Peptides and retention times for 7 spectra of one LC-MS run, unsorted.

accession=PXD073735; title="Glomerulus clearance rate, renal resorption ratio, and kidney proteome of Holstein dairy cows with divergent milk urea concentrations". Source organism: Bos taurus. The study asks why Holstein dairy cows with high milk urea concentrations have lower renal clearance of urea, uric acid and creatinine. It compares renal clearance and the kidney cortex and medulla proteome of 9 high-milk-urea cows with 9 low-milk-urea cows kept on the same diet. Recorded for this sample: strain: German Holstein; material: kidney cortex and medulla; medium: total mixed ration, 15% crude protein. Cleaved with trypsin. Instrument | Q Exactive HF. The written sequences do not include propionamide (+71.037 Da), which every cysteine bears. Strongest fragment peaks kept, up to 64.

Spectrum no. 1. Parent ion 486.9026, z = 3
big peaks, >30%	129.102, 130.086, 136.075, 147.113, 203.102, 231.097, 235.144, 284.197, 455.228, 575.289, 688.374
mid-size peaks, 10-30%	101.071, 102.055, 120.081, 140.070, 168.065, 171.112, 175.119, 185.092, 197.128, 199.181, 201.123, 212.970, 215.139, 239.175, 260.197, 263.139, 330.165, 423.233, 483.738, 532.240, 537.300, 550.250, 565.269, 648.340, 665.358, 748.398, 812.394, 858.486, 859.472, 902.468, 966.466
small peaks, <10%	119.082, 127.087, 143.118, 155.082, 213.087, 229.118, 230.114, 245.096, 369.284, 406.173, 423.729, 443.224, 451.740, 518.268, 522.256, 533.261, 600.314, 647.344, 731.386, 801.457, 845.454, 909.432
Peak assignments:
147.11,y1
260.20,y2
537.30,y4
665.36,y5
812.39,y6
455.23,y7++
966.47,y8
483.74,y8++
565.27,y9++
231.10,b2
330.17,b3
550.25,b5
129.10,y1-H2O
130.09,y1-NH3
648.34,y5-NH3
748.40,y6-CH4SO
845.45,y7-CH4SO
902.47,y8-CH4SO
451.74,y8-CH4SO++
213.09,b2-H2O
532.24,b5-H2O
203.10,a2
522.26,a5
127.09,int(GP-CO)
155.08,int(GP)
201.12,int(EV-CO)
229.12,int(EV)
235.14,int(VY-CO)
245.10,int(PM[+15.9949])
263.14,int(VY)
406.17,int(QNY)
101.07,imm(Q)
102.06,imm(E)
136.08,imm(Y)
Likeliest peptide: TEVYGPM[+15.9949]QNYLK - 0.99
Likely also present: IGLLGGNATR, charge 2, m/z 486.29; its peaks: b2 171.11, y1 175.12, b3 284.20, y5 518.27, y6 575.29, y7 688.37, y8 801.46
RT: 37.7 min

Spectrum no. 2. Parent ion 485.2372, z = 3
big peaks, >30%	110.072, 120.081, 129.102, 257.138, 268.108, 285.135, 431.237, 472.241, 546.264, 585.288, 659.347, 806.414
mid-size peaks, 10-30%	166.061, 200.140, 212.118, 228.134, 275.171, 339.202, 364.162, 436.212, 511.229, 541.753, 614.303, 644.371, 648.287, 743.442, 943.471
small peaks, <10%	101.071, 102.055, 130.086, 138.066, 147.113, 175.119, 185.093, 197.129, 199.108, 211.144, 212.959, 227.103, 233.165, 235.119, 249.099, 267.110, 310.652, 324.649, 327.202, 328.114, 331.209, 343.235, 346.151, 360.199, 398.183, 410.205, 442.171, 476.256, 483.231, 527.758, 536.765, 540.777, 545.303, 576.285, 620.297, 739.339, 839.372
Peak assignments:
175.12,y1
360.20,y3
431.24,y4
546.26,y5
659.35,y6
806.41,y7
943.47,y8
472.24,y8++
536.77,y9++
585.29,y10++
436.21,y11+++
285.14,b2
511.23,b4
648.29,b5
324.65,b5++
398.18,b6++
527.76,y9-H2O++
576.29,y10-H2O++
257.14,a2
620.30,a5
199.11,int(PE-CO)
227.10,int(PE)
235.12,int(HP)
249.10,int(EH-H2O)
267.11,int(EH)
346.15,int(HPE-H2O)
364.16,int(HPE)
739.34,int(PEHFLD)
101.07,imm(Q)
102.06,imm(E)
110.07,imm(H)
120.08,imm(F)
Likeliest peptide: FHPEHFLDAQGR - 0.99
RT: 37.3 min

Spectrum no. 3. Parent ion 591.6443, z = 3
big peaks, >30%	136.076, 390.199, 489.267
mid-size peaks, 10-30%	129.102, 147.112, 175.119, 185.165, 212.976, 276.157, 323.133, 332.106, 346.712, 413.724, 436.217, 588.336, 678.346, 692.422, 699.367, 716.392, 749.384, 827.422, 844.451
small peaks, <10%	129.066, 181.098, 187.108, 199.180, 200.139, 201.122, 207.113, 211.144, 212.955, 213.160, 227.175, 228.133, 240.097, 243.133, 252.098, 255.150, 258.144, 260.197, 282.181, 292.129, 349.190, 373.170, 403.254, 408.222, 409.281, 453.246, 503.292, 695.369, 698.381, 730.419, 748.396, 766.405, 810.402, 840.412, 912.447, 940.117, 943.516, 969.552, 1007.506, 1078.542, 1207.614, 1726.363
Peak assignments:
147.11,y1
276.16,y2
390.20,y3
489.27,y4
588.34,y5
716.39,y6
844.45,y7
1007.51,y8
1078.54,y9
1207.61,y10
453.25,b5
695.37,b7
766.41,b8
129.10,y1-H2O
258.14,y2-H2O
373.17,y3-NH3
698.38,y6-H2O
699.37,y6-NH3
827.42,y7-NH3
413.72,y7-H2O++
252.10,b3-NH3
323.13,b4-NH3
436.22,b5-NH3
678.35,b7-NH3
748.40,b8-H2O
749.38,b8-NH3
912.45,b9-NH3
199.18,int(LL-CO)
200.14,int(QV-CO)
227.18,int(LL)
228.13,int(QV)
243.13,int(LE)
282.18,int(PAL)
292.13,int(YQ)
136.08,imm(Y)
Likeliest peptide: NGPALLEAYQQVVNEK - 0.99
RT: 66.3 min

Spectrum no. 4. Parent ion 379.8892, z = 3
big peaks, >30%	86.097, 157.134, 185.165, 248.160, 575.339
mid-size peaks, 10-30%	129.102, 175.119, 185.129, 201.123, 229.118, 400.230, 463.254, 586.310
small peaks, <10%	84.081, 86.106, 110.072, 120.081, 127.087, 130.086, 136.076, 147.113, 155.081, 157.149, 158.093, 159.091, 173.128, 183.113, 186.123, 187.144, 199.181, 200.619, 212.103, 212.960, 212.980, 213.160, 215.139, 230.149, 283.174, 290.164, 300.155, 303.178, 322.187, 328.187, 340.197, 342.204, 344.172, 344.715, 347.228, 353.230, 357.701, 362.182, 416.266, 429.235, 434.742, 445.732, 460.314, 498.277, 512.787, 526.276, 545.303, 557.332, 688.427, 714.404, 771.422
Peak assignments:
175.12,y1
303.18,y3
400.23,y4
200.62,y4++
586.31,y5
714.40,y6
771.42,y7
434.74,y8++
290.16,y8+++
463.25,y9++
512.79,y10++
213.16,b2
158.09,y1-NH3
185.17,a2
212.10,int(GPG)
283.17,int(PGK)
340.20,int(GPGK)
84.08,imm(K-NH3)
86.10,imm(L/I)
159.09,imm(W)
Likeliest peptide: LVGPGKWPGAR - 0.99
RT: 31.5 min

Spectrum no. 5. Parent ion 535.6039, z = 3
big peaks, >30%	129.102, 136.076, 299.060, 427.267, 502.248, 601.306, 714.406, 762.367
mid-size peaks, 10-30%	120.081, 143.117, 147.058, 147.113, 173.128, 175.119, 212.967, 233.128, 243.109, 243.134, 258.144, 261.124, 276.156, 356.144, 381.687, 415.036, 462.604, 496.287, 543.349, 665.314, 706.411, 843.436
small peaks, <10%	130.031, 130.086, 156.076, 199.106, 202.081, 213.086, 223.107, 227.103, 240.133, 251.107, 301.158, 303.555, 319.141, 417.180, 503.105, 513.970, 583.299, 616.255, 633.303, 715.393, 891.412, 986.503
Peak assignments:
147.11,y1
276.16,y2
502.25,y4
665.31,y5
762.37,y6
381.69,y6++
891.41,y7
427.27,b5
601.31,b6
301.16,b6++
714.41,b7
843.44,b8
129.10,y1-H2O
130.09,y1-NH3
258.14,y2-H2O
583.30,b6-H2O
199.11,int(EP-CO)
227.10,int(EP)
233.13,int(PY-CO)
243.13,int(LE)
261.12,int(PY)
356.14,int(PEE)
417.18,int(CLE)
136.08,imm(Y)
Likeliest peptide: KAAGVCLEPYPEEK - 0.99
RT: 32.8 min

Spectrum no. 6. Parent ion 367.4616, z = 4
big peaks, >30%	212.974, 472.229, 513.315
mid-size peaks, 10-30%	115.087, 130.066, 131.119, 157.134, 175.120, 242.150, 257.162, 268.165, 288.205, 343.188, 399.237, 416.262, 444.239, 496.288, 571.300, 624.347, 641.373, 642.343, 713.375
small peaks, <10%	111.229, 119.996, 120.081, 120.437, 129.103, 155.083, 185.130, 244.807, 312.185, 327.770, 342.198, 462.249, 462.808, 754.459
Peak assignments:
175.12,y1
288.21,y2
416.26,y3
513.32,y4
257.16,y4++
641.37,y5
754.46,y6
343.19,b2
472.23,b3
571.30,b4
642.34,b5
713.38,b6
399.24,y3-NH3
496.29,y4-NH3
624.35,y5-NH3
444.24,a3
157.13,int(AL-CO)
185.13,int(AL)
242.15,int(LQ)
Likeliest peptide: RWEVAALQPQLR - 0.99
RT: 48.8 min

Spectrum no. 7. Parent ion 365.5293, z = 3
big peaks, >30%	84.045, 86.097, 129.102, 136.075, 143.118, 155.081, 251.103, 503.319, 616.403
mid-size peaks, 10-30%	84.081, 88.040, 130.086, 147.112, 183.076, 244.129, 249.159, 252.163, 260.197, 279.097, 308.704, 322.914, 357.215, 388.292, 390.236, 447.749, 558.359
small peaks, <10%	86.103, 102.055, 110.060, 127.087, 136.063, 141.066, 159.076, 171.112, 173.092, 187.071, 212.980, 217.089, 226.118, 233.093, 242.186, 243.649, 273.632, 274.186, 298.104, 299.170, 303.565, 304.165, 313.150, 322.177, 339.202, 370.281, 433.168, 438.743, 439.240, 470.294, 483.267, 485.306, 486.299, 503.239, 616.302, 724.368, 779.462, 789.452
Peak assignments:
147.11,y1
260.20,y2
388.29,y3
503.32,y4
252.16,y4++
616.40,y5
308.70,y5++
779.46,y6
390.24,y6++
447.75,y7++
483.27,y8++
129.10,y1-H2O
130.09,y1-NH3
242.19,y2-H2O
370.28,y3-H2O
485.31,y4-H2O
486.30,y4-NH3
243.65,y4-NH3++
438.74,y7-H2O++
439.24,y7-NH3++
183.08,b2-H2O
298.10,b3-H2O
102.06,a1
173.09,a2
159.08,int(AD-CO)
187.07,int(AD)
244.13,int(DK)
251.10,int(DY-CO)
279.10,int(DY)
357.22,int(IDK)
470.29,int(IDKI)
84.05,imm(E-H2O)
84.08,imm(K-NH3)
86.10,imm(L/I)
88.04,imm(D)
136.08,imm(Y)
Likeliest peptide: EADYIDKIK - 0.99
RT: 33.4 min